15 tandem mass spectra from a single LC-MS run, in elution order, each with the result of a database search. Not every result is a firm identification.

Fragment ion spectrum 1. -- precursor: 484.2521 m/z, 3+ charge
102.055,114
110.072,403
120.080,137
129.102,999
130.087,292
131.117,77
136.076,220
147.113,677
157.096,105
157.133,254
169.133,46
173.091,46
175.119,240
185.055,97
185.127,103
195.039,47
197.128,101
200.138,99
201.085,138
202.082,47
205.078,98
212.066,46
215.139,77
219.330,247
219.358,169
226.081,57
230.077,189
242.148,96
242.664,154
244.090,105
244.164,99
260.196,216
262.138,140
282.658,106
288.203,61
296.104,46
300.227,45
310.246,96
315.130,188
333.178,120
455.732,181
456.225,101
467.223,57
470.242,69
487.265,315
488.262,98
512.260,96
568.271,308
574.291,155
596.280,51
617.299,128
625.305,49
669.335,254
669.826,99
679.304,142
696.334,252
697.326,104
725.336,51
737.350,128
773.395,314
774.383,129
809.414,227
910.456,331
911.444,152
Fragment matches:
y1	147.113
y2	262.138
y3	333.178
y4	470.242
y5	617.299
y7	773.395
y8	910.456
y8^2+	455.732
y12^2+	669.335
b2	185.127
y1-H2O	129.102
y1-NH3	130.087
y11-NH3^2+	625.305
a2	157.133
int. AEN	315.130
immonium E	102.055
immonium H	110.072
immonium F	120.080
ID: IAENIHGVFHADK
Probability correct: 99%
Precursor mass error: -1.4 ppm; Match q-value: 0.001; Source protein: Stretchin-Mlck, isoform R (Strn-Mlck, A1ZA73); Neutral mass: 1449.734 Da; Residues whose order the peaks leave open: E3-I5, G7-V8

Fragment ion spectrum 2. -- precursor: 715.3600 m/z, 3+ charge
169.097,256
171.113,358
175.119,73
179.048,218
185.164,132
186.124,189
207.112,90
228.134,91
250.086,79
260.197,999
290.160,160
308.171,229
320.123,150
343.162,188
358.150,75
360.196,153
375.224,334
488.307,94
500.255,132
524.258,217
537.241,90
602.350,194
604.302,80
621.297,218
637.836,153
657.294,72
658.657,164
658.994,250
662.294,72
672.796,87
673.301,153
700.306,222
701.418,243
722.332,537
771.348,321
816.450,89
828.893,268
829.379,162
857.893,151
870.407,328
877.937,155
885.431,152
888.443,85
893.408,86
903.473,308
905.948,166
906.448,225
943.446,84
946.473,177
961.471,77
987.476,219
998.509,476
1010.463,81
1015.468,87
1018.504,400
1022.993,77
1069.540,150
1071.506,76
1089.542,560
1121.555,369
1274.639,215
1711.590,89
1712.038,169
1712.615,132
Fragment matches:
y2	260.197
y3	375.224
y4	488.307
y5	602.350
y6	701.418
y7	816.450
y8	903.473
y9	1018.504
y10	1089.542
y11	1274.639
y11^2+	637.836
y16^2+	905.948
y16^3+	604.302
y17^2+	987.476
y17^3+	658.657
y18^2+	1022.993
b2	171.113
b6	657.294
b7	771.348
b8	870.407
b11^2+	621.297
b13^2+	722.332
b15^2+	828.893
b16^2+	885.431
int. NI	228.134
int. ENV	343.162
int. YGH	358.150
y17^3+ M+1	658.994
y16^2+ M+1	906.448
ID: VAYGHENVK(+57.02)ADSDVNIDLK
Probability correct: 75%
Neutral mass: 2143.058 Da

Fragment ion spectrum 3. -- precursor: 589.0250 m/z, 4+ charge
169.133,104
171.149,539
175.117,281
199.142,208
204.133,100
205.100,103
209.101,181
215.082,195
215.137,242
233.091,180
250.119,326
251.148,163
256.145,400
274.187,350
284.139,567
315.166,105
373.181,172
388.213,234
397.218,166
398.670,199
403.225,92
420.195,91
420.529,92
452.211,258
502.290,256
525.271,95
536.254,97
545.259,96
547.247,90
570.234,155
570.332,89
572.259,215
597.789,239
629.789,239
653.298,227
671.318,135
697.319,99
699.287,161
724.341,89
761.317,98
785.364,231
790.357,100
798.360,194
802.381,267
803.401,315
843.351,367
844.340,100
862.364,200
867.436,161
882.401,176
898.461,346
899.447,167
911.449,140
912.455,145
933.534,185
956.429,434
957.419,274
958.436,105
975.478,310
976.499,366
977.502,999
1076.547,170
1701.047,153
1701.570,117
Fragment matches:
y4	452.211
y7	761.317
y8	862.364
y11^2+	629.789
y11^3+	420.195
b2	233.091
b5	570.234
b7	843.351
b8	956.429
b9^2+	547.247
y4-CH4SO	388.213
y5-CH4SO	525.271
y5-NH3	572.259
y7-CH4SO	697.319
y8-H2O	844.340
y9-CH4SO	911.449
y9-H2O	957.419
y9-NH3	958.436
y11-CH4SO^2+	597.789
y15-H2O^2+	882.401
b2-H2O	215.082
a2	205.100
y11^3+ M+1	420.529
y9-CH4SO M+1	912.455
ID: MTAHEC(+57.02)LLHPWLTGDHSAM(+15.99)K as its M+2 isotope
Probability correct: 90%
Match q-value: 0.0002; Source protein: Bent, isoform F (bt, D1YSG0); Neutral mass: 2352.071 Da (M+2 peak); Residues whose order the peaks leave open: M1-T2, A3-E5, C6-L7, P10-L12, G14-H16, S17-K20

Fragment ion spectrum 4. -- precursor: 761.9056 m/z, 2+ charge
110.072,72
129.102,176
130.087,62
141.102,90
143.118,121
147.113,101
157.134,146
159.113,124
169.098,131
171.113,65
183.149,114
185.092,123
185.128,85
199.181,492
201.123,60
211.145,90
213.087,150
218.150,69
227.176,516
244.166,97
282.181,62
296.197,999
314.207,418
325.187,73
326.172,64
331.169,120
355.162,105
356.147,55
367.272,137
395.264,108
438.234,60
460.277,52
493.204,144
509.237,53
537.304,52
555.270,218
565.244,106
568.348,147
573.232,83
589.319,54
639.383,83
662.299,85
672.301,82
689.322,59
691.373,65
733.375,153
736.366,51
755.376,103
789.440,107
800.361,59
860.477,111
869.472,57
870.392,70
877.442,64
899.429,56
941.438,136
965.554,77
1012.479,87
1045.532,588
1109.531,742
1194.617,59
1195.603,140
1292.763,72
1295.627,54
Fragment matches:
y1	147.113
y3	438.234
y4	537.304
y6	755.376
y8	941.438
y9	1012.479
y10	1109.531
y10^2+	555.270
y12	1295.627
b2	227.176
b3	314.207
y1-H2O	129.102
y1-NH3	130.087
y6-CH4SO	691.373
y8-CH4SO	877.442
y10-CH4SO	1045.532
b3-H2O	296.197
b4-H2O	395.264
b12-H2O	1194.617
b12-NH3	1195.603
a2	199.181
int. PA-CO	141.102
int. PA	169.098
int. LS	201.123
int. PAAD	355.162
int. PAADAM(+15.99)	573.232
ID: LLSVPAADAM(+15.99)VQYK as its M+1 isotope
Probability correct: 99%
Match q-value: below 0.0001; Neutral mass: 1521.797 Da (M+1 peak); Residues whose order the peaks leave open: A7-D8, A9-M10, Q12-Y13

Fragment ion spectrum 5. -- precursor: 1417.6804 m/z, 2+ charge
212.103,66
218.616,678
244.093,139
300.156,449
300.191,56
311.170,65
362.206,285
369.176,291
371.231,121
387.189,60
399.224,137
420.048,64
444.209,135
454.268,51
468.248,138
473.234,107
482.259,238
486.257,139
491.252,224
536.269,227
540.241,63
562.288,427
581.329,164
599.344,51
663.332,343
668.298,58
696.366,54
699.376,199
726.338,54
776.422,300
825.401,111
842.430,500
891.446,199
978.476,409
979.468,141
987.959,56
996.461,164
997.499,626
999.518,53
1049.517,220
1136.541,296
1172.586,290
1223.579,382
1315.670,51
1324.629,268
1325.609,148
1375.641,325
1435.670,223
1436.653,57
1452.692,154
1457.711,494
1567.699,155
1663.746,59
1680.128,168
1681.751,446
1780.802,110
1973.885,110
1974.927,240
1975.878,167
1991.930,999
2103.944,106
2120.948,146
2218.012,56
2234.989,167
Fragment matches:
y3	362.206
y4	491.252
y5	562.288
y6	663.332
y7	776.422
y8	891.446
y9	978.476
y10	1049.517
y11	1136.541
y12	1223.579
y13	1324.629
y14	1452.692
y15	1567.699
y16	1681.751
y17	1780.802
y19	1991.930
y19^2+	996.461
y20	2120.948
y21	2234.989
b3	300.156
b4	399.224
b5	486.257
b6	599.344
b8	842.430
y4-H2O	473.234
y14-NH3	1435.670
y16-H2O	1663.746
y19-H2O	1973.885
y19-NH3	1974.927
y19-NH3^2+	987.959
y20-NH3	2103.944
y21-NH3	2218.012
b5-H2O	468.248
b6-H2O	581.329
b7-NH3	696.366
b8-NH3	825.401
a4	371.231
int. PN	212.103
int. NE	244.093
int. LVS	300.191
int. PNV	311.170
int. ASDL	387.189
int. SLNE	444.209
int. PNVND	540.241
int. PNVNDQ	668.298
ID: ADLVSLNEPNVNDQTSSASDLTAENTK as its M+1 isotope
Probability correct: 99%
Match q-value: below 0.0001; Source protein: Uncharacterized protein, isoform E (Dmel\CG1674, Q9V4C1); Neutral mass: 2833.346 Da (M+1 peak); Residues whose order the peaks leave open: A1-L3, P9-N10, N25-K27

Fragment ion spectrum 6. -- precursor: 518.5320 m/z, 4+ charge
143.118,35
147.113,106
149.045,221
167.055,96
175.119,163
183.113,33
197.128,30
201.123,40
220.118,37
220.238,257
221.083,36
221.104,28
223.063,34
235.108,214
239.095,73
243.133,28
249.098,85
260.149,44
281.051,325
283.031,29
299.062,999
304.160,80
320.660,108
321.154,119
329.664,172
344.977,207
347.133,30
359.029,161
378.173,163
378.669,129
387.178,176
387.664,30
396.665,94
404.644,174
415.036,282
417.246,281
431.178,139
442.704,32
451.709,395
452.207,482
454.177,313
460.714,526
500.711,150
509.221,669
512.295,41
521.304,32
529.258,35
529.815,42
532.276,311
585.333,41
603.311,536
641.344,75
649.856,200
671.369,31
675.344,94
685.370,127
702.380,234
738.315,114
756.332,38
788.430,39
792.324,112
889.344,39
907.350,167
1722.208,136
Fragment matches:
y1	175.119
y2	304.160
y3	417.246
y4	532.276
y5	603.311
y6	702.380
b5	529.258
b9^2+	521.304
b10^2+	585.333
b11^2+	649.856
b12^2+	685.370
b9-H2O^2+	512.295
b11-NH3^2+	641.344
ID: KVEGDLK(+57.02)LTQEAVADLER
Probability correct: 60%
Alternatives: K(+57.02)VEGDLKLTQEAVADLER, probability 5%
Neutral mass: 2070.099 Da

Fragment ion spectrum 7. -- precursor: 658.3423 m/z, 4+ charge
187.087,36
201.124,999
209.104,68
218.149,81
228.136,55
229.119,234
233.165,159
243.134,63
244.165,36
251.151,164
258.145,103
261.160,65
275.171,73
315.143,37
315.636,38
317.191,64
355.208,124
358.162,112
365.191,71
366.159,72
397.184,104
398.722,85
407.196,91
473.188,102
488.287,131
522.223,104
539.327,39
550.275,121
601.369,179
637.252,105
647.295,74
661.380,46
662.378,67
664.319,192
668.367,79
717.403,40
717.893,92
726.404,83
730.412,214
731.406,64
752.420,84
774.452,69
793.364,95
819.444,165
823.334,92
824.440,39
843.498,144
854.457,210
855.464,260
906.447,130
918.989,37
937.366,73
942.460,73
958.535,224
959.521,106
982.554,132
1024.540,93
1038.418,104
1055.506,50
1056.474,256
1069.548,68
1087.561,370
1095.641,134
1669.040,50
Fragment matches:
y2	218.149
y3	355.208
y5	539.327
y6	668.367
y7	854.457
y8	982.554
y9	1095.641
y11^2+	662.378
y12^2+	726.404
y13^2+	819.444
y15^2+	918.989
b2	251.151
b3	365.191
b5	550.275
b6	664.319
b7	793.364
b7^2+	397.184
y2-NH3	201.124
y12-H2O^2+	717.403
y12-NH3^2+	717.893
b6-NH3	647.295
int. HA	209.104
int. EV	229.119
int. WQ	315.143
y7 M+1	855.464
ID: IHNANNEQAWQEVLKWEALHAK as its M+1 isotope
Probability correct: 99%
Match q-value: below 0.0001; Source protein: Holocytochrome c-type synthase (Cchl, Q9VD55); Neutral mass: 2629.340 Da (M+1 peak); Residues whose order the peaks leave open: I1-H2, A4-N5, Q8-A9, E12-V13, A18-L19, A21-K22

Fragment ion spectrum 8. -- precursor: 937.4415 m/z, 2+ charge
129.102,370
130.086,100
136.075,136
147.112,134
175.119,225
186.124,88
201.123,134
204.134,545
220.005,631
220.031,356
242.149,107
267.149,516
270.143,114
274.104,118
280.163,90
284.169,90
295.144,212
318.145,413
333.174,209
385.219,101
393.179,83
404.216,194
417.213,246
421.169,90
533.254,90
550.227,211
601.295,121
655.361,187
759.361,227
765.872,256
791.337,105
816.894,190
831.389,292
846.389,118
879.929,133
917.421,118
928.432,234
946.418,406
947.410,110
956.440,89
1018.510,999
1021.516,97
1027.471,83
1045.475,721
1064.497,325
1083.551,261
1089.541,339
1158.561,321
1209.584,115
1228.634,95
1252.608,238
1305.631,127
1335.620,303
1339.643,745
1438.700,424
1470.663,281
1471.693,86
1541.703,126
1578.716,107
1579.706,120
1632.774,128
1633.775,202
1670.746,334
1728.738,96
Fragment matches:
y1	147.112
y2	284.169
y3	385.219
y5	601.295
y7	831.389
y8	946.418
y9	1045.475
y10	1158.561
y11	1305.631
y14	1578.716
b2	295.144
y1-H2O	129.102
y1-NH3	130.086
y9-H2O	1027.471
b5-H2O	550.227
b13-H2O	1470.663
a2	267.149
p-NH3^2+	928.432
int. TGD	274.104
int. FTGD	421.169
y14 M+1	1579.706
ID: FFTGDFIVDTESETHK as its M+1 isotope
Probability correct: 99%
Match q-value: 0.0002; Source protein: Chitinase-like protein Idgf3 (Idgf3, Q8MLZ7); Neutral mass: 1872.868 Da (M+1 peak); Residues whose order the peaks leave open: T3-D5, T10-E11, S12-E13

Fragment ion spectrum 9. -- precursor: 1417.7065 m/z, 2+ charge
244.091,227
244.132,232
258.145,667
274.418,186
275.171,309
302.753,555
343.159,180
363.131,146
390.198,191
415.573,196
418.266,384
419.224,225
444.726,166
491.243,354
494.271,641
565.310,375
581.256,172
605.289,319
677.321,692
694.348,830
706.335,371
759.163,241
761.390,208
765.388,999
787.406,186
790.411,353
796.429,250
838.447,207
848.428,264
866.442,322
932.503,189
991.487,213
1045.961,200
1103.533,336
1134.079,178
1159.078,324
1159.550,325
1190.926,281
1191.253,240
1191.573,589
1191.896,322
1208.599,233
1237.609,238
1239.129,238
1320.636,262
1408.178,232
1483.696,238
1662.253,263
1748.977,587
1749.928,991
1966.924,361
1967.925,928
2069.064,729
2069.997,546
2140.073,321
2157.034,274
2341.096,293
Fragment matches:
y2	275.171
y3	390.198
y4	491.243
y5	677.321
y6	790.411
y16	1966.924
b8	866.442
y2-NH3	258.145
b8-H2O	848.428
p-NH3^2+	1408.178
y16 M+1	1967.925
ID: ELSLQASHPPANYFEQMVLWTDQK as its M+2 isotope
Probability correct: 75%
Alternatives: ELSLQASHPPAN(+0.98)YFEQMVLWTDQK as its M+1 isotope, probability 10%; ELSLQASHPPANYFEQ(+0.98)MVLWTDQK as its M+1 isotope, probability 5%
Neutral mass: 2833.398 Da (M+2 peak)

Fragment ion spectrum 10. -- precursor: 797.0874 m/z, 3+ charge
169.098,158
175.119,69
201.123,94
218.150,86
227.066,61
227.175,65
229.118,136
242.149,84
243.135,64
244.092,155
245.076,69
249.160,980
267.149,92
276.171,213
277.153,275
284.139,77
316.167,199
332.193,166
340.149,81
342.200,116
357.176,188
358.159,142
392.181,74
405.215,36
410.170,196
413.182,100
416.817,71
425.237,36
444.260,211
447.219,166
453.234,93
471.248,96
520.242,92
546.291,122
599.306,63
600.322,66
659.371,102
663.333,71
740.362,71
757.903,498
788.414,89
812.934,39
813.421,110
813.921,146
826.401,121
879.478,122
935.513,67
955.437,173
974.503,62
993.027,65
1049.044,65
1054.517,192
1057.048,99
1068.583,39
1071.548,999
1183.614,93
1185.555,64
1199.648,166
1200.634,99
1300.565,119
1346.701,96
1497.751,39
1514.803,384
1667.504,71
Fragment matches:
y2	218.150
y3	332.193
y4	447.219
y5	546.291
y6	659.371
y7	788.414
y8	974.503
y9	1071.548
y10	1199.648
y10^2+	600.322
y11	1346.701
y13	1514.803
y13^2+	757.903
y16^2+	935.513
y17^2+	993.027
y18^2+	1057.048
b2	277.153
b3	405.215
b4	520.242
y2-NH3	201.123
y9-NH3	1054.517
y13-NH3	1497.751
y14-H2O^2+	813.421
y14-NH3^2+	813.921
a2	249.160
int. PA	169.098
int. LL	227.175
int. DL	229.118
int. LQ	242.149
int. LQ(+0.98)	243.135
int. QD	244.092
int. FK	276.171
int. PW	284.139
int. PAF	316.167
int. DLL	342.200
int. LQD	357.176
int. PWE	413.182
int. PAFK	444.260
int. DLLQ(+0.98)	471.248
int. PWELVD	740.362
ID: YLQDLLQ(+0.98)PAFKPWELVDNAK
Probability correct: 95%
Precursor mass error: +1.6 ppm; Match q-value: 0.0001; Source protein: AT02348p (UQCR-C2, Q9VV75); Neutral mass: 2388.240 Da; Residues whose order the peaks leave open: Y1-L2, L5-Q7, P8-A9, A19-K20

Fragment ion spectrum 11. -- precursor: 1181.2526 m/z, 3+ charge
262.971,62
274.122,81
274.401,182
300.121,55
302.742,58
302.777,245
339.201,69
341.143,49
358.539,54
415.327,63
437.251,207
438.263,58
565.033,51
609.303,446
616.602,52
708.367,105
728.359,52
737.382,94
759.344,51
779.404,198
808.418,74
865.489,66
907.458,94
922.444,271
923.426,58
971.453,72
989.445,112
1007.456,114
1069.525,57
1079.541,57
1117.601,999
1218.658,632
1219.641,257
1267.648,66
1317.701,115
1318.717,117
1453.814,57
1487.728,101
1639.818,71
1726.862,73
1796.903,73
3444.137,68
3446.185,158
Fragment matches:
y3	437.251
y5	609.303
y6	708.367
y7	779.404
y8	907.458
y10	1117.601
y11	1218.658
y12	1317.701
y17	1796.903
y30^3+	1069.525
b9	1007.456
b9-H2O	989.445
int. PSD	300.121
int. PLQ	339.201
ID: FDAGETSWLPSDPVLQASSSM(+15.99)VTPLQAVGDYVR as its M+2 isotope
Probability correct: 85%
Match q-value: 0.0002; Source protein: RE74917p (tobi, Q9VBR6); Neutral mass: 3540.736 Da (M+2 peak); Residues whose order the peaks leave open: F1-A3, G4-L9, P10-Q16, A17-M21, P24-L25, G29-D30, Y31-R33

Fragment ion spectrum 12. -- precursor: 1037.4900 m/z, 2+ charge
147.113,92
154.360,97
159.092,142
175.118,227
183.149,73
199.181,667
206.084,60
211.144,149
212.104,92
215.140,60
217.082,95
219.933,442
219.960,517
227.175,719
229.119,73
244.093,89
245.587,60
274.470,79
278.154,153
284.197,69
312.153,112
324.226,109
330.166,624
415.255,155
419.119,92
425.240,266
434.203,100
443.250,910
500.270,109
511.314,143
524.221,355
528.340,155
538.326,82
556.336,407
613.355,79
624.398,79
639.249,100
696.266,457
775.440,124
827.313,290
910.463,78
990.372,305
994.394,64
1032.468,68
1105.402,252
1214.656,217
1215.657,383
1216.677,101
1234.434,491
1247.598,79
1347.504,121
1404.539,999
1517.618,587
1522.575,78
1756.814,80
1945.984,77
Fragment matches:
y1	147.113
y2	278.154
y4	524.221
y5	639.249
y6	696.266
y7	827.313
y8	990.372
y9	1105.402
y10	1234.434
y11	1347.504
y12	1404.539
y13	1517.618
b2	227.175
b4	443.250
b5	556.336
b4-H2O	425.240
b5-H2O	538.326
a2	199.181
a4	415.255
a5	528.340
int. LT	215.140
int. TD	217.082
int. DI	229.119
int. ILG	284.197
int. LTD-H2O	312.153
int. LTD	330.166
int. GDMD	419.119
ID: ILTDILGIEDYMGDMDMK as its M+1 isotope
Probability correct: 99%
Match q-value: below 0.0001; Source protein: polyribonucleotide nucleotidyltransferase (PNPase, Q5U1D1); Neutral mass: 2072.965 Da (M+1 peak); Residues whose order the peaks leave open: T3-D4, M15-D16

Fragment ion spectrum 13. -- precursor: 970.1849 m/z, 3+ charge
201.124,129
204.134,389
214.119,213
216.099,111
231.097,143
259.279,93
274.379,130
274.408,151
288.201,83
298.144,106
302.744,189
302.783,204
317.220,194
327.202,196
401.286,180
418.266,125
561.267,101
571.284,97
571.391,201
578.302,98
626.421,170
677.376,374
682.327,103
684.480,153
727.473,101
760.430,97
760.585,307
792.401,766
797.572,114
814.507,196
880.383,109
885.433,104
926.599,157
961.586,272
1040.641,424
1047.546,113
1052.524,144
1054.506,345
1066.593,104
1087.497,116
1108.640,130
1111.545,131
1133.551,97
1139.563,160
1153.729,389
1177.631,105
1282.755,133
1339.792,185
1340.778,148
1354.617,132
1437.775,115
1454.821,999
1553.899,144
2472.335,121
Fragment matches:
y2	288.201
y3	401.286
y5	571.391
y6	684.480
y7	797.572
y8	926.599
y9	1040.641
y10	1153.729
y11	1282.755
y12	1339.792
y13	1454.821
y14	1553.899
b5	578.302
b6	677.376
b7	792.401
b9	1052.524
b10	1139.563
b12	1354.617
y13-NH3	1437.775
b5-NH3	561.267
a10	1111.545
int. SQ	216.099
ID: LHAQQVDPYSSQVN(+0.98)GELNELLAVLLR as its M+1 isotope
Probability correct: 90%
Source protein: GH25853p (Dmel\CG10132, Q9VIU8); Neutral mass: 2907.533 Da (M+1 peak); Residues whose order the peaks leave open: L1-Q5, P8-Y9, S11-Q12, A22-V23, L25-R26

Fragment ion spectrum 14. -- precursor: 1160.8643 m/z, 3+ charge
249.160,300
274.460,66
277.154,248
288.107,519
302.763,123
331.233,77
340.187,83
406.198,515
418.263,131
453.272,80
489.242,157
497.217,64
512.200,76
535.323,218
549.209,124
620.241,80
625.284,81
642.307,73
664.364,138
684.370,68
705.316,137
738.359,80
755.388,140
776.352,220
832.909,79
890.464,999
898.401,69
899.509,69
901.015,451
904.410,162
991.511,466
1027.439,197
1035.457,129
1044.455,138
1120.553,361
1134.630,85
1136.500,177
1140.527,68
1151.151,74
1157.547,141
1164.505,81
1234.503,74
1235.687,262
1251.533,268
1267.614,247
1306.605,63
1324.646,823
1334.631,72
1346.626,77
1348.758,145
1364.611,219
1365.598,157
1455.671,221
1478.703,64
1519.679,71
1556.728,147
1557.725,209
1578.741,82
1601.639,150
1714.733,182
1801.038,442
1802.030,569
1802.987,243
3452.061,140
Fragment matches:
y4	489.242
y6	705.316
y7	776.352
y8	904.410
y9	1035.457
y10	1136.500
y11	1251.533
y12	1364.611
y14	1578.741
b4	497.217
b8	898.401
b9	1027.439
b15	1601.639
b16	1714.733
y11-NH3	1234.503
ID: HDMIAC(+57.02)LGETTGEDALWTILDTMQASEEGQR as its M+2 isotope
Probability correct: 90%
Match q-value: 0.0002; Neutral mass: 3479.571 Da (M+2 peak); Residues whose order the peaks leave open: H1-I4, A5-G8, T10-A15, T18-I19, S26-E27, E28-R31

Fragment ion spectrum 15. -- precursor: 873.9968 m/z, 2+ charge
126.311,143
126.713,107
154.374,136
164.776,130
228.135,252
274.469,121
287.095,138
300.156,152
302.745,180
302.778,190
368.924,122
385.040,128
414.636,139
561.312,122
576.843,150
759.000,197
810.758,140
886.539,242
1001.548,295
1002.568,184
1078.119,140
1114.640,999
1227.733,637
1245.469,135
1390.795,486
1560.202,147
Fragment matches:
y8	886.539
y9	1001.548
y10	1114.640
y11	1227.733
y12	1390.795
b3	228.135
int. VEA	300.156
ID: AGVQYIIDSVVEALLR as its M+1 isotope
Probability correct: 90%
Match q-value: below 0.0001; Source protein: Alpha-mannosidase (LManII, Q8IPB7); Neutral mass: 1745.979 Da (M+1 peak); Residues whose order the peaks leave open: A1-V3, S9-R16

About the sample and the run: This one is from Drosophila melanogaster. The study examines how the CELF family RNA-binding protein Bruno 1 (Bru1) controls myofibril assembly, growth and maturation and a developmental splicing transition in Drosophila indirect flight muscle. Whole-proteome label-free mass spectrometry compared control (w1118) and bru1 mutant (bru1M2) flight muscle at 72 h after puparium formation and in 1-day adults, with 4 biological replicates per genotype, alongside mRNA-Seq. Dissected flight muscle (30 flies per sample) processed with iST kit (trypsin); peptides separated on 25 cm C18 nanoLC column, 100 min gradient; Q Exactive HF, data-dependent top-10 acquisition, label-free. Conditions of this sample: material: flight muscle. Proteolytic enzyme: trypsin. Recorded with HCD fragmentation (instrument: Q Exactive HF).